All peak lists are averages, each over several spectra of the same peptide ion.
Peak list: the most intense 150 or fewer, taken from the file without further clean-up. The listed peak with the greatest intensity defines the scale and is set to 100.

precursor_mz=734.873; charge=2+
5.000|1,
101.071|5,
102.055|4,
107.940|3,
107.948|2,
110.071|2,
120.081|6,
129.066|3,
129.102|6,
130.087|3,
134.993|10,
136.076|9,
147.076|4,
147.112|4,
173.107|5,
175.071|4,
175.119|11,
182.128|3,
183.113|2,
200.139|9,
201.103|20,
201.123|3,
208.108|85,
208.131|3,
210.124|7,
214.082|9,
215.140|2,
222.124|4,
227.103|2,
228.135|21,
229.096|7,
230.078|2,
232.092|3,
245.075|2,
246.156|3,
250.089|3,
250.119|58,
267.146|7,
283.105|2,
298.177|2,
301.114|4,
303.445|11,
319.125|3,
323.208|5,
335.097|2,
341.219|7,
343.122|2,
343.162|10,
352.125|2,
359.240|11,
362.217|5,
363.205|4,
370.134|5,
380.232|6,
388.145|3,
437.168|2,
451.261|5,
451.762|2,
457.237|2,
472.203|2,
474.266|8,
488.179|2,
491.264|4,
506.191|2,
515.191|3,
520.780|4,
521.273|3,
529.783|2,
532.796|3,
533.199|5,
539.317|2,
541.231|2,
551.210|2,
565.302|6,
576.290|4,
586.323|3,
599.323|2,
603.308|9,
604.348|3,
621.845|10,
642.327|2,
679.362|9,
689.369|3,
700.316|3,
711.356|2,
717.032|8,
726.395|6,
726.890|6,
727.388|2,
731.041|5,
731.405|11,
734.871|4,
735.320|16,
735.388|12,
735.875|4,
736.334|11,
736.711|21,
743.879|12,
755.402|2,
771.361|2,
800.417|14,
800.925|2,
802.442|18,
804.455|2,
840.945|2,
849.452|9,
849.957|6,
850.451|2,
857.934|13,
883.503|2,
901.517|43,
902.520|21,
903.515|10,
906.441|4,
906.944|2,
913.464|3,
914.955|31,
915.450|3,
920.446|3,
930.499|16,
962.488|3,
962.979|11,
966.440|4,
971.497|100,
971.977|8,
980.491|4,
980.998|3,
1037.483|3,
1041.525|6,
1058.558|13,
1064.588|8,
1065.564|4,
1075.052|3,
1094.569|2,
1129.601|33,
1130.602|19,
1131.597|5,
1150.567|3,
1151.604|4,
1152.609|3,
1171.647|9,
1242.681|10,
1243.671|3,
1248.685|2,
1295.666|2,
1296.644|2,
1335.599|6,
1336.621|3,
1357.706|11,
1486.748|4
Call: E[-18.0106]DALQQAKEDLAR 0.99
Intensity explained: 16%; Bond coverage: 12 of 12; Order taken from the database: none
Ion assignments: 802.442 -> y7+, 930.499 -> y8+, 1058.558 -> y9+, 1357.706 -> y12+, 731.405 -> y6+, 359.240 -> y3+, 175.119 -> y1+, 1242.681 -> y11+, 621.845 -> y11++, 603.308 -> y5+, 679.362 -> y12++, 1171.647 -> y10+, 474.266 -> y4+, 1041.525 -> y9-NH3+, 101.071 -> imm(Q), 520.780 -> y9-H2O++, 102.055 -> imm(E), 734.871 -> precursor++, 586.323 -> y10++, 913.464 -> y8-NH3+, 1243.671 -> y11+ isotope, 521.273 -> y9-NH3++, 246.156 -> y2+, 457.237 -> y4-NH3+, 529.783 -> y9++

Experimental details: Sampled organism(s): Escherichia coli. Method used for fragmentation: HCD.